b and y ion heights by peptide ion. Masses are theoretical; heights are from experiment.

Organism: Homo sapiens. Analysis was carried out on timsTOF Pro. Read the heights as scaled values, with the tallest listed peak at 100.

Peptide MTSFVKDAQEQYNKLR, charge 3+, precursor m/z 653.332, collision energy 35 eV
416.298	37	y3
530.341	60	y4
575.304	79	y9(2+)
632.818	52	y10(2+)
693.404	49	y5
696.865	68	y11(2+)
746.399	92	y12(2+)
819.934	50	y13(2+)
821.463	40	y6
863.450	100	y14(2+)
913.973	67	y15(2+)
1008.482	65	b9
1078.564	28	y8
1149.601	29	y9
1264.628	26	y10
1265.583	30	b11

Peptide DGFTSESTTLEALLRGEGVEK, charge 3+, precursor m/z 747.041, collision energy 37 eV
421.172	96	b4
707.899	85	y13(2+)
758.422	84	y14(2+)
774.410	68	y7
801.938	100	y15(2+)
866.460	84	y16(2+)
909.976	63	y17(2+)
960.500	97	y18(2+)
1000.579	81	y9
1071.616	76	y10
1313.742	11	y12
1515.838	23	y14

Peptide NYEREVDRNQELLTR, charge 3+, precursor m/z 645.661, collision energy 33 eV
407.156	71	b3
502.335	53	y4
588.773	77	b9(2+)
631.377	79	y5
652.803	76	b10(2+)
686.863	65	y11(2+)
717.324	100	b11(2+)
759.436	53	y6
791.368	49	b6
830.408	79	b13(2+)
880.932	89	b14(2+)
906.395	71	b7
1528.819	8	y12

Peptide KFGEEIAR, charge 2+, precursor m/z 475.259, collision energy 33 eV
246.156	100	y2
359.240	57	y3
617.325	42	y5
674.347	19	y6
704.361	39	b6
821.415	15	y7

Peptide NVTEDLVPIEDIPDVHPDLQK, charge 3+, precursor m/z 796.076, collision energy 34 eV
315.166	38	b3
388.255	41	y3
444.209	50	b4
524.775	62	y9(2+)
559.236	48	b5
581.317	42	y10(2+)
600.335	46	y5
672.320	60	b6
737.394	58	y6
771.388	64	b7
808.420	100	y14(2+)
836.462	28	y7
857.954	48	y15(2+)
972.010	54	y17(2+)
1036.531	59	y18(2+)
1048.542	44	y9
1087.055	83	y19(2+)
1276.653	40	y11
1615.833	30	y14

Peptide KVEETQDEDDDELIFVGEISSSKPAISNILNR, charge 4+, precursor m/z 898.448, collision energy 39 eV
606.857	83	y11(2+)
629.373	97	y5
650.373	48	y12(2+)
652.760	62	b11(2+)
693.889	100	y13(2+)
715.362	21	b6
750.431	65	y14(2+)
773.823	74	b13(2+)
843.463	46	y16(2+)
892.997	56	y17(2+)
966.531	72	y18(2+)
997.579	47	y9
1023.073	31	y19(2+)
1046.466	71	b18(2+)
1433.555	54	b12

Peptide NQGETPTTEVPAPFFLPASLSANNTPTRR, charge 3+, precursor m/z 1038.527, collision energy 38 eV
243.109	38	b2
530.221	41	b5
728.321	65	b7
829.369	67	b8
896.479	52	y16(2+)
945.005	69	y17(2+)
1029.050	57	y19(2+)
1078.584	23	y20(2+)
1225.570	51	b12
1292.680	59	y24(2+)
1343.203	100	y25(2+)

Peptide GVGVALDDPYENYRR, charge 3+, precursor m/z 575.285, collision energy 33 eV
499.246	52	y7(2+)
556.760	100	y8(2+)
608.326	27	y4
614.273	33	y9(2+)
670.815	26	y10(2+)
706.334	64	y11(2+)
737.369	20	y5
784.379	36	y13(2+)
900.432	13	y6
997.485	15	y7

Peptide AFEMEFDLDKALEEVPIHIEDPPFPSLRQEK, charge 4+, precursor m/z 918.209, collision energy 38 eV
348.155	66	b3
429.246	64	y7(2+)
479.196	44	b4
599.833	100	y10(2+)
649.292	70	b11(2+)
705.834	40	b12(2+)
760.431	6	y6
770.355	60	b13(2+)
857.484	43	y7
870.334	27	b7
884.411	45	b15(2+)
952.007	64	y16(2+)
1066.063	70	y18(2+)
1098.445	55	b9
1101.605	47	y9
1198.658	16	y10
1297.577	43	b11
1410.661	77	b12
1442.727	38	y12

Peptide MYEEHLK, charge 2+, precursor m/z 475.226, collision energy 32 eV
397.256	33	y3
424.154	77	b3
526.298	85	y4
553.196	61	b4
655.341	100	y5
818.404	62	y6